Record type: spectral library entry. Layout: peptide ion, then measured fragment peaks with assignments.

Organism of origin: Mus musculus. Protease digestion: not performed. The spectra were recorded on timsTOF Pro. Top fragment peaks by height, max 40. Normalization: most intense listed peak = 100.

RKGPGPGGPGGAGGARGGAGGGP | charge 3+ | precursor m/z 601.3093
- 314.7050  1.5
- 360.6950  1.2
- 472.2520  2.1
- 495.2650  1.7 <b12++>
- 495.7070  1.2
- 509.9260  1.2
- 562.9560  4.0
- 595.3020  4.9 <precursor-H2O+++>
- 622.3680  1.7
- 650.3620  1.4 <b7>
- 679.4010  2.3
- 707.3860  4.9 <b8>
- 756.3640  1.8 <y10>
- 785.4200  1.4
- 806.4060  1.4 <b21-H2O++>
- 813.3800  11.0 <y11>
- 815.3740  1.7
- 815.9250  3.6
- 821.4200  3.4
- 844.4320  3.9 <b10-NH3>
- 884.4230  2.4 <y12>
- 918.4840  1.4 <b11>
- 941.4480  1.4 <y13>
- 942.3880  1.8
- 998.4750  4.0 <y14>
- 1087.5560  1.2
- 1096.5260  6.5
- 1128.1700  1.4
- 1200.9500  2.6
- 1329.7090  1.4
- 1341.7020  2.1
- 1444.7340  1.7 <b18>
- 1460.7070  1.3 <y20>
- 1514.7720  2.3
- 1515.7750  3.2 <b19>
- 1601.8000  1.9
- 1686.8530  12.6 <b22>
- 1801.8990  100.0 <precursor>
- 1804.9120  6.5
- 2440.6621  1.6
Probability: 99%